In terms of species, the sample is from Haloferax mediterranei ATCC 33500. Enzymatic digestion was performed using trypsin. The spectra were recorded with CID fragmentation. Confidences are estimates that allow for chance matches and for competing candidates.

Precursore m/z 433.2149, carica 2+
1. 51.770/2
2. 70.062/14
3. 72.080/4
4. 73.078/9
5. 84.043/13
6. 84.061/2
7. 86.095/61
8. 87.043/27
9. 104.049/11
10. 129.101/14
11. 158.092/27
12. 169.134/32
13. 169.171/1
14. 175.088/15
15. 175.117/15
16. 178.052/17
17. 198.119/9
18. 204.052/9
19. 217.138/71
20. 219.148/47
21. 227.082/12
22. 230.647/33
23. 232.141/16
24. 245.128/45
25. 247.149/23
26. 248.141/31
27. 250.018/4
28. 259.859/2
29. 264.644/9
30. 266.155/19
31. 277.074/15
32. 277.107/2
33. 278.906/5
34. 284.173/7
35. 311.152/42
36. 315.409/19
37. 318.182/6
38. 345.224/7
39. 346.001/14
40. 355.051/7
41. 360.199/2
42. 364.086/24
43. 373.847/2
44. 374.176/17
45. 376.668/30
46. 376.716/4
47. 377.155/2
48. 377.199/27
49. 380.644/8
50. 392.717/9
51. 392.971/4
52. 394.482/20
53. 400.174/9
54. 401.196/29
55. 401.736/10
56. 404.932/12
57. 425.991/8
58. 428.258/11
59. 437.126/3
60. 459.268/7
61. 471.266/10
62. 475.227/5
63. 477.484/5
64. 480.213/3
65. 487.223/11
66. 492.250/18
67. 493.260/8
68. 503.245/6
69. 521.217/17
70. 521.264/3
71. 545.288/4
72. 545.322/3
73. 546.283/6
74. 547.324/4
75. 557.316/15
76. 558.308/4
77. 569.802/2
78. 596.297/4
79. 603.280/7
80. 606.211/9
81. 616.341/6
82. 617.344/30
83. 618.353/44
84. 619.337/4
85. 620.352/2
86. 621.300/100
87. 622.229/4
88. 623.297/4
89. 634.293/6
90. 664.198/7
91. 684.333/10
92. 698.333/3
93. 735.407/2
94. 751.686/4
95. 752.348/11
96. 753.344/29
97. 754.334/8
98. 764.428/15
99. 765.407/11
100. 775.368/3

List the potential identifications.
- LMEM[Oxidation]LGR, high

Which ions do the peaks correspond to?
621.300 y5, 217.138 a2, 86.095 immonium L/I, 245.128 b2, 311.152 y5(2+), 376.668 y6(2+), 158.092 y1-17, 374.176 b3, 521.217 b4, 232.141 y2, 175.117 y1, 84.043 immonium E-18, 752.348 y6, 428.258 y4-64, 345.224 y3, 603.280 y5-18, 634.293 b5, 475.227 y4-17

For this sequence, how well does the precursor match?
That is an error of -5.2 ppm, since the calculated m/z is 433.2171.

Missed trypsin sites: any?
No site was missed.

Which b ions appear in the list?
b2, b3, b4 and b5.